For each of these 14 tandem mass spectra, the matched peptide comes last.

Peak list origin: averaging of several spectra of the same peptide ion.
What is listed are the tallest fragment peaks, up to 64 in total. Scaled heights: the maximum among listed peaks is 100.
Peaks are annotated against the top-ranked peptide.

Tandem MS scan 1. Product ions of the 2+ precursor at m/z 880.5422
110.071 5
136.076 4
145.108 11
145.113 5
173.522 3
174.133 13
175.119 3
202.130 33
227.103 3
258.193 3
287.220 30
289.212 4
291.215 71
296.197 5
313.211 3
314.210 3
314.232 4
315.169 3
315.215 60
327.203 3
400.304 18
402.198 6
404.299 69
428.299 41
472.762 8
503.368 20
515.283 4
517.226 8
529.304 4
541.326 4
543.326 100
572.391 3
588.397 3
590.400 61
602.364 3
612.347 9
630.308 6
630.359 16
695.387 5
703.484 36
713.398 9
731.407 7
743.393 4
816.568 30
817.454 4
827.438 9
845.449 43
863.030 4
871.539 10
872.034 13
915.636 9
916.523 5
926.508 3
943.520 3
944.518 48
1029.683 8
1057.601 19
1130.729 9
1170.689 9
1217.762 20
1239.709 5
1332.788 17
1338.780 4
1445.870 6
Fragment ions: 291.215 (y1), 404.299 (y2), 503.368 (y3), 590.400 (y4), 703.484 (y5), 816.568 (y6), 915.636 (y7), 1029.683 (y8), 1130.729 (y9), 1217.762 (y10), 1332.788 (y11), 1445.870 (y12), 202.130 (b1), 315.215 (b2), 428.299 (b3), 543.326 (b4), 630.359 (b5), 731.407 (b6), 845.449 (b7), 944.518 (b8), 1057.601 (b9), 1170.689 (b10), 572.391 (y4-H2O), 612.347 (b5-H2O), 713.398 (b6-H2O), 827.438 (b7-H2O), 926.508 (b8-H2O), 1239.709 (b11-H2O), 1338.780 (b12-H2O), 287.220 (a2), 400.304 (a3), 602.364 (a5), 817.454 (a7), 916.523 (a8), 871.539 (p-H2O^2), 872.034 (p-NH3^2), 296.197 (internal IIS-H2O), 314.210 (internal IIS), 315.169 (internal TNV), 327.203 (internal NVI), 402.198 (internal STNV), 145.108 (intact tag)
Peptide candidates:
  [iTRAQ4plex]-GIIDSTNVIISVIK[iTRAQ4plex] | 99%
Calculated monoisotopic mass: 1759.0699 Da
Stretches of unproven order: none

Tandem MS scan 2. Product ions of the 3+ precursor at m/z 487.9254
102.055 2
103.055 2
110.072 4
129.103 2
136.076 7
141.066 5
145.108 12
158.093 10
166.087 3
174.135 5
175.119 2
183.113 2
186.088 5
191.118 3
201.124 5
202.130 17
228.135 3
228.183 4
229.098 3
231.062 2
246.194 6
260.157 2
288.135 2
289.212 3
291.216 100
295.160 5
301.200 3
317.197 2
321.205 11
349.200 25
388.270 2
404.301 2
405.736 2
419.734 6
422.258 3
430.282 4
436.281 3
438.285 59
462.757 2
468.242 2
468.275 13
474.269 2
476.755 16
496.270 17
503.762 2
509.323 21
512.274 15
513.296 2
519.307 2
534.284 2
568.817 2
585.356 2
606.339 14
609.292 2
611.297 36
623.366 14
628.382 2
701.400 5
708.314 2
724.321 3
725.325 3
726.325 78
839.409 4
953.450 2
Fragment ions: 291.216 (y1), 438.285 (y2), 509.323 (y3), 623.366 (y4), 202.130 (b1), 349.200 (b2), 496.270 (b3), 611.297 (b4), 726.325 (b5), 839.409 (b6), 953.450 (b7), 606.339 (y4-NH3), 708.314 (b5-H2O), 174.135 (a1), 321.205 (a2), 468.275 (a3), 158.093 (internal NA-CO), 186.088 (internal NA), 228.135 (internal IN), 231.062 (internal DD), 145.108 (intact tag)
Peptide candidates:
  [iTRAQ4plex]-GFFDDINAFK[iTRAQ4plex] | 99%
Calculated monoisotopic mass: 1460.7544 Da
Stretches of unproven order: none

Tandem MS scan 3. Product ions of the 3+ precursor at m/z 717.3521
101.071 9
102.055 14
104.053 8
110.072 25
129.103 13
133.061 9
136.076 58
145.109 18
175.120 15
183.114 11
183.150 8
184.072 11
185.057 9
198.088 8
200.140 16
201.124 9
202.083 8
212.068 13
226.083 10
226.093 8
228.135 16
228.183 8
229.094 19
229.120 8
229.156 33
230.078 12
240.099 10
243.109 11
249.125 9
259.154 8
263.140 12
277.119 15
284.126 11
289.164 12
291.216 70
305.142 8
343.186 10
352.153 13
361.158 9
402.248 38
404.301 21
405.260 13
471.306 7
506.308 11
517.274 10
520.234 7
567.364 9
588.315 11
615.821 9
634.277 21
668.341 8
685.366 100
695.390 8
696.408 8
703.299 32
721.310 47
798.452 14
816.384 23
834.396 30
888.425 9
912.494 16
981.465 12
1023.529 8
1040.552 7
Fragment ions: 175.120 (y1), 289.164 (y2), 402.248 (y3), 517.274 (y4), 588.315 (y5), 685.366 (y6), 343.186 (y6^2), 798.452 (y7), 912.494 (y8), 1040.552 (y9), 305.142 (b1), 520.234 (b4), 634.277 (b5), 721.310 (b6), 834.396 (b7), 981.465 (b8), 668.341 (y6-NH3), 1023.529 (y9-NH3), 703.299 (b6-H2O), 816.384 (b7-H2O), 183.114 (internal SI-H2O), 184.072 (internal NS-H2O), 200.140 (internal NL-CO), 201.124 (internal SI), 202.083 (internal NS), 228.135 (internal NL), 229.094 (internal GGN), 229.120 (internal DL), 243.109 (internal QN), 249.125 (internal FE-CO), 277.119 (internal FE), 284.126 (internal PAD), 101.071 (immonium Q), 102.055 (immonium E), 145.109 (intact tag)
Peptide candidates:
  [iTRAQ4plex]-C[Carbamidomethyl]TGGNSIFEQNLPADLNR | 99%
Calculated monoisotopic mass: 2149.0344 Da
Stretches of unproven order: T2-G4

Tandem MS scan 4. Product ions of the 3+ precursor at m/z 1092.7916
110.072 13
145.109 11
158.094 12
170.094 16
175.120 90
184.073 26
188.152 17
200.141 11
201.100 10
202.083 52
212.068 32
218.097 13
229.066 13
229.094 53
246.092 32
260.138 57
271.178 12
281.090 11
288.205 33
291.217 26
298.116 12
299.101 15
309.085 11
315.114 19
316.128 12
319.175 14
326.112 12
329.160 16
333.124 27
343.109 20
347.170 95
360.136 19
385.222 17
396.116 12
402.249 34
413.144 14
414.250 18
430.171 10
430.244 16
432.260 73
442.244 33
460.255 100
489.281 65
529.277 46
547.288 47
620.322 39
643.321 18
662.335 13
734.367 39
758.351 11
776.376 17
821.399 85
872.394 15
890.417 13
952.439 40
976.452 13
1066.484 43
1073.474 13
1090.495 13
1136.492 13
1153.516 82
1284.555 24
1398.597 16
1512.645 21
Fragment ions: 175.120 (y1), 288.205 (y2), 402.249 (y3), 489.281 (y4), 620.322 (y5), 734.367 (y6), 821.399 (y7), 952.439 (y8), 1066.484 (y9), 1153.516 (y10), 1284.555 (y11), 1398.597 (y12), 1512.645 (y13), 260.138 (b1), 347.170 (b2), 460.255 (b3), 547.288 (b4), 976.452 (b8), 1090.495 (b9), 158.094 (y1-NH3), 271.178 (y2-NH3), 385.222 (y3-NH3), 1136.492 (y10-NH3), 329.160 (b2-H2O), 442.244 (b3-H2O), 529.277 (b4-H2O), 643.321 (b5-H2O), 758.351 (b6-NH3), 872.394 (b7-NH3), 1073.474 (b9-NH3), 319.175 (a2), 432.260 (a3), 184.073 (internal SN-H2O), 201.100 (internal NN-CO), 202.083 (internal SN), 218.097 (internal NM-CO), 229.094 (internal NN), 246.092 (internal NM), 298.116 (internal SNN-H2O), 315.114 (internal NMS-H2O), 316.128 (internal SNN), 333.124 (internal NMS), 360.136 (internal NNM), 430.171 (internal SNNN), 145.109 (intact tag)
Peptide candidates:
  [iTRAQ4plex]-DSISNNNSNNSNNNMNNMSNMSNMSNIR | 99%
Calculated monoisotopic mass: 3275.3530 Da
Stretches of unproven order: N5-S8, N10-M15

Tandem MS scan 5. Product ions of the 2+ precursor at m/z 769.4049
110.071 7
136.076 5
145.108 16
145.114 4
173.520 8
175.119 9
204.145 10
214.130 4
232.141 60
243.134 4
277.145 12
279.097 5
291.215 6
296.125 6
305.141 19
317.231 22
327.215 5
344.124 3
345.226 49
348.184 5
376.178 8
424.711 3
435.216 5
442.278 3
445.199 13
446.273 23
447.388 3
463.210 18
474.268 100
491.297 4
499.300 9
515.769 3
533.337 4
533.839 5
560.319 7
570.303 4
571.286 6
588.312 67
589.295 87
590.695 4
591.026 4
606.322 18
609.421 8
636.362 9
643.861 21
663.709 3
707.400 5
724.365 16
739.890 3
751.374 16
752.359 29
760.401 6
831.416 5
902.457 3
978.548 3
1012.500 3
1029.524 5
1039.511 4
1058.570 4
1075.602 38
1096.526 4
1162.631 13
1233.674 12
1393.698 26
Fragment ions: 175.119 (y1), 232.141 (y2), 345.226 (y3), 442.278 (y4), 499.300 (y5), 636.362 (y6), 707.400 (y7), 978.548 (y10), 1075.602 (y11), 1162.631 (y12), 1233.674 (y13), 305.141 (b1), 376.178 (b2), 463.210 (b3), 831.416 (b7), 902.457 (b8), 1039.511 (b9), 1096.526 (b10), 214.130 (y2-H2O), 327.215 (y3-H2O), 1058.570 (y11-NH3), 445.199 (b3-H2O), 277.145 (a1), 348.184 (a2), 435.216 (a3), 110.071 (immonium H), 145.108 (intact tag)
Peptide candidates:
  [iTRAQ4plex]-C[Carbamidomethyl]ASPSLAAHGPLGR | 99%
Calculated monoisotopic mass: 1536.7953 Da
Stretches of unproven order: S5-A7

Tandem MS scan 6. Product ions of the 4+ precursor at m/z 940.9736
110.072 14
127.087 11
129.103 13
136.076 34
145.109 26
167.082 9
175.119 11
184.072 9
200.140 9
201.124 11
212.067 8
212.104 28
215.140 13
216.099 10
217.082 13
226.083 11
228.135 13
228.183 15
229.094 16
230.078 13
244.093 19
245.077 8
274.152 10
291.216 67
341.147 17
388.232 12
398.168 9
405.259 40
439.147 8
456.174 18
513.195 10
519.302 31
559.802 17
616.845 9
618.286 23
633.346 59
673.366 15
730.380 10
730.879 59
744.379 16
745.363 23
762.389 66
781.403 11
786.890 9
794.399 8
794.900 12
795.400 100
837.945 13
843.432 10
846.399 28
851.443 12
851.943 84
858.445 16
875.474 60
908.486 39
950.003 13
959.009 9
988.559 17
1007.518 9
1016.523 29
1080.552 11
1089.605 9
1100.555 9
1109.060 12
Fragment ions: 291.216 (y1), 405.259 (y2), 519.302 (y3), 633.346 (y4), 762.389 (y5), 875.474 (y6), 988.559 (y7), 1089.605 (y8), 274.152 (b1), 618.286 (b4), 846.399 (b6), 559.802 (b7^2), 673.366 (b9^2), 730.879 (b10^2), 795.400 (b11^2), 851.943 (b12^2), 908.486 (b13^2), 959.009 (b14^2), 1016.523 (b15^2), 1080.552 (b16^2), 1109.060 (b17^2), 388.232 (y2-NH3), 744.379 (y5-H2O), 745.363 (y5-NH3), 858.445 (y6-NH3), 786.890 (b11-NH3^2), 843.432 (b12-NH3^2), 950.003 (b14-H2O^2), 1007.518 (b15-H2O^2), 200.140 (internal IN-CO), 212.104 (internal PN), 215.140 (internal LT), 216.099 (internal TN), 217.082 (internal TD), 226.083 (internal NE-H2O), 228.135 (internal IN), 229.094 (internal NN), 230.078 (internal ND), 244.093 (internal NE), 245.077 (internal DE), 341.147 (internal PNE), 398.168 (internal DQGP), 456.174 (internal PNED), 145.109 (intact tag)
Peptide candidates:
  [iTRAQ4plex]-ETNELDK[iTRAQ4plex]INDELLTDQGPNEDTLLENNNK[iTRAQ4plex] | 99%
Calculated monoisotopic mass: 3759.8652 Da
Stretches of unproven order: T2-E4, L5-D6, I8-N9, P18-D21

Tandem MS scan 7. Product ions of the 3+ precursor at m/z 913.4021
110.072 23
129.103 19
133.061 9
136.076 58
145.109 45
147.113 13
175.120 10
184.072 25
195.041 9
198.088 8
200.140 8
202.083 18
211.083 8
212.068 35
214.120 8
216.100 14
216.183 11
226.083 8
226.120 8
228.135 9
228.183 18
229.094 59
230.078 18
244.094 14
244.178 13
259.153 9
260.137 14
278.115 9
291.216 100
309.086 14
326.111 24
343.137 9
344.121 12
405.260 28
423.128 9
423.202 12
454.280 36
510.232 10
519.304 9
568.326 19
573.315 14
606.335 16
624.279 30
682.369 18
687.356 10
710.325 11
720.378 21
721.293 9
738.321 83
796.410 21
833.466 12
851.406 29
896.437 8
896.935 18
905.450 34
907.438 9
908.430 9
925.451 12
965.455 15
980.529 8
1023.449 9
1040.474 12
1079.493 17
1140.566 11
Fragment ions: 291.216 (y1), 454.280 (y2), 568.326 (y3), 682.369 (y4), 796.410 (y5), 925.451 (y6), 1040.474 (y7), 260.137 (b1), 423.202 (b2), 510.232 (b3), 624.279 (b4), 738.321 (b5), 851.406 (b6), 965.455 (b7), 1079.493 (b8), 907.438 (y6-H2O), 908.430 (y6-NH3), 1023.449 (y7-NH3), 721.293 (b5-NH3), 710.325 (a5), 184.072 (internal SN-H2O), 200.140 (internal NI-CO), 202.083 (internal SN), 216.100 (internal EN-CO), 226.083 (internal EN-H2O), 228.135 (internal NI), 229.094 (internal NN), 230.078 (internal ND), 244.094 (internal EN), 278.115 (internal NY), 343.137 (internal NNN), 344.121 (internal NND), 136.076 (immonium Y), 145.109 (intact tag)
Peptide candidates:
  [iTRAQ4plex]-DYSNNINNYNNNNDENNNYK[iTRAQ4plex] | 99%
Calculated monoisotopic mass: 2737.1844 Da
Stretches of unproven order: Y9-N13

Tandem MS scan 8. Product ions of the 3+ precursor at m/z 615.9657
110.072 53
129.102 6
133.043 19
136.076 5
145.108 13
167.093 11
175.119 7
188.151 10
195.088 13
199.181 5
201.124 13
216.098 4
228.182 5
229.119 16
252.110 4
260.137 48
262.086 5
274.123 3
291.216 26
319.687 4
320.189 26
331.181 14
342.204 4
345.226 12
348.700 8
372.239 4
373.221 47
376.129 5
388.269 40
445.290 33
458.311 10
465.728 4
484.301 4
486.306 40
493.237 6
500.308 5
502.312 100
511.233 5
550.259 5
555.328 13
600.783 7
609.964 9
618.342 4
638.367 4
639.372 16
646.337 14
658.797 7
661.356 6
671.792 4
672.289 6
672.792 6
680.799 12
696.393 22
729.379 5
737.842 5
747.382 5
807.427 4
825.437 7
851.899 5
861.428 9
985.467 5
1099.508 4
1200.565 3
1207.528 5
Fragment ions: 291.216 (y1), 388.269 (y2), 445.290 (y3), 502.312 (y4), 639.372 (y5), 320.189 (y5^2), 696.393 (y6), 348.700 (y6^2), 825.437 (y7), 985.467 (y8), 493.237 (y8^2), 1099.508 (y9), 550.259 (y9^2), 1200.565 (y10), 600.783 (y10^2), 680.799 (y11^2), 260.137 (b1), 373.221 (b2), 486.306 (b3), 646.337 (b4), 747.382 (b5), 861.428 (b6), 1207.528 (b9), 672.792 (b10^2), 484.301 (y4-H2O), 807.427 (y7-H2O), 671.792 (y11-H2O^2), 672.289 (y11-NH3^2), 729.379 (b5-H2O), 345.226 (a2), 458.311 (a3), 618.342 (a4), 609.964 (p-H2O^3), 167.093 (internal GH-CO), 195.088 (internal GH), 216.098 (internal TN), 252.110 (internal GHG), 262.086 (internal C[Carbamidomethyl]T), 274.123 (internal IC[Carbamidomethyl]), 376.129 (internal C[Carbamidomethyl]TN), 110.072 (immonium H), 133.043 (immonium C(cam)), 145.108 (intact tag)
Peptide candidates:
  [iTRAQ4plex]-DIIC[Carbamidomethyl]TNC[Carbamidomethyl]EGHGGPK[iTRAQ4plex] | 99%
Calculated monoisotopic mass: 1844.8753 Da
Stretches of unproven order: none

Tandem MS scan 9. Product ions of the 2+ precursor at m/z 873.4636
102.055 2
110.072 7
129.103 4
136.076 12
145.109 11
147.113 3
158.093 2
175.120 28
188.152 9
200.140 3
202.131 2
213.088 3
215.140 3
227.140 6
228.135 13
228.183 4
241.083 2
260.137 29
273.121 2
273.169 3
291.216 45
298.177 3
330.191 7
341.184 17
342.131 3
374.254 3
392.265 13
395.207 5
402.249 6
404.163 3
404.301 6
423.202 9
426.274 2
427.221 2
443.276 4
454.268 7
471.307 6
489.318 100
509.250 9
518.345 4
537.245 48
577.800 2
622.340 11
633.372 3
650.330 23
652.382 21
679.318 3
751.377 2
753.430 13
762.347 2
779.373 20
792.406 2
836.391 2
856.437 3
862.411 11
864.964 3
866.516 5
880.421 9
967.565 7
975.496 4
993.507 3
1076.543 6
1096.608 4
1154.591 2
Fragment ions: 291.216 (y1), 392.265 (y2), 489.318 (y3), 652.382 (y4), 753.430 (y5), 866.516 (y6), 967.565 (y7), 1096.608 (y8), 260.137 (b1), 423.202 (b2), 537.245 (b3), 650.330 (b4), 779.373 (b5), 880.421 (b6), 993.507 (b7), 374.254 (y2-H2O), 471.307 (y3-H2O), 762.347 (b5-NH3), 862.411 (b6-H2O), 975.496 (b7-H2O), 1076.543 (b8-H2O), 395.207 (a2), 509.250 (a3), 622.340 (a4), 751.377 (a5), 200.140 (internal NL-CO), 215.140 (internal TL), 228.135 (internal NL), 102.055 (immonium E), 136.076 (immonium Y), 145.109 (intact tag)
Peptide candidates:
  [iTRAQ4plex]-DYNLETLTYPTK[iTRAQ4plex] | 99%
Calculated monoisotopic mass: 1744.9127 Da
Stretches of unproven order: none

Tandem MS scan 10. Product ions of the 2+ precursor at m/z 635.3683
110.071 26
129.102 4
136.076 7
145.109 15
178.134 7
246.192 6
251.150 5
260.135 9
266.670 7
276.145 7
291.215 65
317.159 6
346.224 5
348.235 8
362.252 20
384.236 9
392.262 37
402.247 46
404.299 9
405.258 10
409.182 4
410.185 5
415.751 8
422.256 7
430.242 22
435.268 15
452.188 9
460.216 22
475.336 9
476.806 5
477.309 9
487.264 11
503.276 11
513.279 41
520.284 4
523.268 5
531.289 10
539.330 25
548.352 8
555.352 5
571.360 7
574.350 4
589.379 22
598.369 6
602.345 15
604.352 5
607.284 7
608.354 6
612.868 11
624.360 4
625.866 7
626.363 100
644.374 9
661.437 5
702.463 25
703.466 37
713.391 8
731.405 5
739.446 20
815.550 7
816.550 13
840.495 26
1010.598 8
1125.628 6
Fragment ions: 291.215 (y1), 392.262 (y2), 539.330 (y3), 626.363 (y4), 739.446 (y5), 840.495 (y6), 1010.598 (y8), 260.135 (b1), 317.159 (b2), 430.242 (b3), 531.289 (b4), 644.374 (b5), 731.405 (b6), 608.354 (y4-H2O), 513.279 (b4-H2O), 713.391 (b6-H2O), 402.247 (a3), 145.109 (intact tag)
Peptide candidates:
  [iTRAQ4plex]-DGLTISFTK[iTRAQ4plex] | 99%
Calculated monoisotopic mass: 1268.7220 Da
Stretches of unproven order: none

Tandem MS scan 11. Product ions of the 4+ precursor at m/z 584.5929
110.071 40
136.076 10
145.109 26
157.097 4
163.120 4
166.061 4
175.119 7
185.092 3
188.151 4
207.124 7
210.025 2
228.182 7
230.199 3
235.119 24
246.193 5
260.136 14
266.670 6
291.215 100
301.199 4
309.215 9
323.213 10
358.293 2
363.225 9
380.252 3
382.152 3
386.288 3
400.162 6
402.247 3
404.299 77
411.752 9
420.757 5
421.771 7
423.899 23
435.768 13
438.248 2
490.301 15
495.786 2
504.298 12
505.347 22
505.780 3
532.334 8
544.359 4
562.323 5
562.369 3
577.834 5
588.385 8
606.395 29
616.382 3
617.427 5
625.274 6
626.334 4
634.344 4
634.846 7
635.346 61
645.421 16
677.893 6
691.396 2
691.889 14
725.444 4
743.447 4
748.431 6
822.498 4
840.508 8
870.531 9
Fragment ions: 291.215 (y1), 404.299 (y2), 505.347 (y3), 606.395 (y4), 743.447 (y5), 840.508 (y6), 420.757 (y6^2), 260.136 (b1), 532.334 (b2), 266.670 (b2^2), 645.421 (b3), 323.213 (b3^2), 870.531 (b5), 435.768 (b5^2), 504.298 (b6^2), 577.834 (b7^2), 635.346 (b8^2), 423.899 (b8^3), 691.889 (b9^2), 748.431 (b10^2), 386.288 (y2-H2O), 588.385 (y4-H2O), 822.498 (y6-H2O), 411.752 (y6-H2O^2), 725.444 (b4-NH3), 363.225 (b4-NH3^2), 495.786 (b6-NH3^2), 617.427 (a3), 207.124 (internal PH-CO), 235.119 (internal PH), 400.162 (internal HFD), 625.274 (internal PQHFD), 110.071 (immonium H), 145.109 (intact tag)
Peptide candidates:
  [iTRAQ4plex]-DK[iTRAQ4plex]IPQHFDILPHTTIK[iTRAQ4plex] | 99%
Calculated monoisotopic mass: 2334.3425 Da
Stretches of unproven order: P4-Q5

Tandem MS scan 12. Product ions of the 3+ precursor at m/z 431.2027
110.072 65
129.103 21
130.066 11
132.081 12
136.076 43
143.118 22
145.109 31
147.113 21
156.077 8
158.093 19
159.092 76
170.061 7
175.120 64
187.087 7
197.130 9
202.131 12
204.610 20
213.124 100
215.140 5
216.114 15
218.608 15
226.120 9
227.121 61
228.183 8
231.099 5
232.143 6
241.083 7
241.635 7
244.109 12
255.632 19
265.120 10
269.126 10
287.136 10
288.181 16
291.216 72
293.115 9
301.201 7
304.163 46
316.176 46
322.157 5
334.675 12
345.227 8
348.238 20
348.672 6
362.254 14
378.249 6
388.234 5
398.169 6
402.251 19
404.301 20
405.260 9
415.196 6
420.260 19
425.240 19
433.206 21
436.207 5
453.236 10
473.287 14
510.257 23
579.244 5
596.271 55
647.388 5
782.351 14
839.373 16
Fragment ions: 175.120 (y1), 304.163 (y2), 433.206 (y3), 596.271 (y4), 782.351 (y5), 839.373 (y6), 202.131 (b1), 316.176 (b2), 453.236 (b3), 227.121 (b3^2), 510.257 (b4), 255.632 (b4^2), 348.672 (b5^2), 158.093 (y1-NH3), 287.136 (y2-NH3), 415.196 (y3-H2O), 579.244 (y4-NH3), 436.207 (b3-NH3), 218.608 (b3-NH3^2), 288.181 (a2), 425.240 (a3), 216.114 (internal GW-CO), 244.109 (internal GW), 265.120 (internal YE-CO), 293.115 (internal YE), 110.072 (immonium H), 136.076 (immonium Y), 159.092 (immonium W), 145.109 (intact tag)
Peptide candidates:
  [iTRAQ4plex]-GNHGWYEER | 99%
Calculated monoisotopic mass: 1290.5863 Da
Stretches of unproven order: none

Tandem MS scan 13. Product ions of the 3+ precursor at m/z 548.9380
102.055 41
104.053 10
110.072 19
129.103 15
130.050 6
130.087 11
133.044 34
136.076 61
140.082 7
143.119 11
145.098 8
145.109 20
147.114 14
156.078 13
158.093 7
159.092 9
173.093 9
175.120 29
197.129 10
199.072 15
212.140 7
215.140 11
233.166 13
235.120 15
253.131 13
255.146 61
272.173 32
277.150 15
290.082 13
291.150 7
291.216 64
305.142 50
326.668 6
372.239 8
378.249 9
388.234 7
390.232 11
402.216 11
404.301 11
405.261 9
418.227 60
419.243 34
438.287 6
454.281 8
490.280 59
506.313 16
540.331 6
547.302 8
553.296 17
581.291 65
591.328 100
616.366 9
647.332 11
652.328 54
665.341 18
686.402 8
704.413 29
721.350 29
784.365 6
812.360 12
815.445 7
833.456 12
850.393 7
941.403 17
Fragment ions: 175.120 (y1), 272.173 (y2), 419.243 (y3), 490.280 (y4), 591.328 (y5), 704.413 (y6), 833.456 (y7), 305.142 (b1), 418.227 (b2), 581.291 (b3), 652.328 (b4), 812.360 (b5), 941.403 (b6), 158.093 (y1-NH3), 255.146 (y2-NH3), 402.216 (y3-NH3), 686.402 (y6-H2O), 815.445 (y7-H2O), 277.150 (a1), 390.232 (a2), 553.296 (a3), 784.365 (a5), 145.098 (internal TA-CO), 173.093 (internal TA), 197.129 (internal LT-H2O), 215.140 (internal LT), 290.082 (internal C[Carbamidomethyl]E), 102.055 (immonium E), 133.044 (immonium C(cam)), 136.076 (immonium Y), 145.109 (intact tag)
Peptide candidates:
  [iTRAQ4plex]-C[Carbamidomethyl]IYAC[Carbamidomethyl]ELTAFPR | 99%
Calculated monoisotopic mass: 1643.7922 Da
Stretches of unproven order: none

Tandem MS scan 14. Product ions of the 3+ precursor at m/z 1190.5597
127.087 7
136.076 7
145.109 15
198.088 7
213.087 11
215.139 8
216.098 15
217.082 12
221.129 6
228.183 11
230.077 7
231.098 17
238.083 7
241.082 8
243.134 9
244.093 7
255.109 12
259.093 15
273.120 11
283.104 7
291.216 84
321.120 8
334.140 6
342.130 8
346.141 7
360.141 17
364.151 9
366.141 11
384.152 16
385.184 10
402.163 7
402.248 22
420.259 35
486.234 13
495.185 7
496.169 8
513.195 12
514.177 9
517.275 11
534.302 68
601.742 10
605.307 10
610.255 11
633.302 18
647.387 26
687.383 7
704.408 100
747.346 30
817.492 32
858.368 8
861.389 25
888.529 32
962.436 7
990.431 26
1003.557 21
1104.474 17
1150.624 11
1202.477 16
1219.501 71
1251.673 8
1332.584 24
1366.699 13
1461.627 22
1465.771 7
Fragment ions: 291.216 (y1), 420.259 (y2), 534.302 (y3), 647.387 (y4), 704.408 (y5), 817.492 (y6), 888.529 (y7), 1003.557 (y8), 1150.624 (y9), 1251.673 (y10), 1366.699 (y11), 1465.771 (y12), 385.184 (b2), 486.234 (b3), 633.302 (b4), 747.346 (b5), 861.389 (b6), 990.431 (b7), 1104.474 (b8), 1219.501 (b9), 1332.584 (b10), 1461.627 (b11), 402.248 (y2-H2O), 517.275 (y3-NH3), 687.383 (y5-NH3), 1202.477 (b9-NH3), 605.307 (a4), 962.436 (a7), 198.088 (internal NT-H2O), 213.087 (internal ET-H2O), 215.139 (internal IE-CO), 216.098 (internal NT), 217.082 (internal DT), 230.077 (internal ND), 231.098 (internal ET), 241.082 (internal EE-H2O), 243.134 (internal IE), 244.093 (internal NE), 255.109 (internal GNT-H2O), 259.093 (internal EE), 273.120 (internal GNT), 334.140 (internal FDA), 342.130 (internal TEE-H2O), 346.141 (internal DTF-H2O), 360.141 (internal TEE), 364.151 (internal DTF), 402.163 (internal EGNT), 145.109 (intact tag)
Peptide candidates:
  [iTRAQ4plex]-E[Glu->pyro-Glu]ETFNNENDIEGNTEEIVDTFDALGLNEK[iTRAQ4plex] | 99%
Calculated monoisotopic mass: 3568.6573 Da
Stretches of unproven order: E1-E2, G12-I17

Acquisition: Species: Plasmodium falciparum. Fragmentation type: HCD.